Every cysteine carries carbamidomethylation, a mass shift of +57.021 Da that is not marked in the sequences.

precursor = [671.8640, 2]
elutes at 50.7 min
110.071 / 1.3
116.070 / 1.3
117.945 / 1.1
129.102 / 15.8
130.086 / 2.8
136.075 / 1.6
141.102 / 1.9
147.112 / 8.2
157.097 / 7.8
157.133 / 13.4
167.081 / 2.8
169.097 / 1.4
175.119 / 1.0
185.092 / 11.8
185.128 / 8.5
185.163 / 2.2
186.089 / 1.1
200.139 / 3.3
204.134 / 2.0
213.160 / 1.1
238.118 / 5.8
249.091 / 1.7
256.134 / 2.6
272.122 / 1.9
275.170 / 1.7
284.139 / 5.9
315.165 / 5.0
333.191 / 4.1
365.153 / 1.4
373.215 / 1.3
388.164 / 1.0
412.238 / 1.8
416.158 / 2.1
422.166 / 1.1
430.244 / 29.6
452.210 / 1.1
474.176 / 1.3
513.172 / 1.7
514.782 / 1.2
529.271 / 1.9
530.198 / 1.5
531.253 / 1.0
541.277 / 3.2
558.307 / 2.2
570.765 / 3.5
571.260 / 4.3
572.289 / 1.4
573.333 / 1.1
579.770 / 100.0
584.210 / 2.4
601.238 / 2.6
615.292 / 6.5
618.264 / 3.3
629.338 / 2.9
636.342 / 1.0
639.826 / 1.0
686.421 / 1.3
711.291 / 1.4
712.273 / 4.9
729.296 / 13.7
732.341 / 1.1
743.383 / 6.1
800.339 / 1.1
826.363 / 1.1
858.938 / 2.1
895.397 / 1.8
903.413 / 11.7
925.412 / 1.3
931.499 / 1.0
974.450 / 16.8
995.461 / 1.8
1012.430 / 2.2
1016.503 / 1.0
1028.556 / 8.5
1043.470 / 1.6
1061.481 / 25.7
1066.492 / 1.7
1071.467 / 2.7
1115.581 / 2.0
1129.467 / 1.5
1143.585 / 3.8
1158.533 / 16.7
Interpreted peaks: 147.112 = y1 +K, 204.134 = y2 +G, 275.170 = y3 +A, 573.333 = y6 +NAL, 686.421 = y7 +I, 931.499 = y9 +NM, 1028.556 = y10 +P, 514.782 = y10++, 1143.585 = y11 +D, 572.289 = y11++, 636.342 = y12++ +K, 200.139 = b2 +AK, 315.165 = b3 +D, 129.102 = y1-H2O, 130.086 = y1-NH3
Putative peptide: AKDPNMINALAGK
Confidence in the match: 90%
Mass error: +4.4 ppm
Precursor neutral mass: 1341.713 Da
Looks chimeric with: LAPSACNAQPWK (2+, m/z 671.83): 185.128 = b2, 333.191 = y2, 430.244 = y3, 629.338 = y5, 743.383 = y6, 903.413 = y7, 974.450 = y8, 1061.481 = y9, 1158.533 = y10

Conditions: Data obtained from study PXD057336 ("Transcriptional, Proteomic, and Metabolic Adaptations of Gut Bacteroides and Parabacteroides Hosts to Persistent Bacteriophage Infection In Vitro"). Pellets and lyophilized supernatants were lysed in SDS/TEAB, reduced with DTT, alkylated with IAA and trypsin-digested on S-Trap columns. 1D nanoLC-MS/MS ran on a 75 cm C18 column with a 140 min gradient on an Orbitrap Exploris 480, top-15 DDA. Digested with trypsin. Which instrument and fragmentation? Orbitrap Exploris 480 and HCD.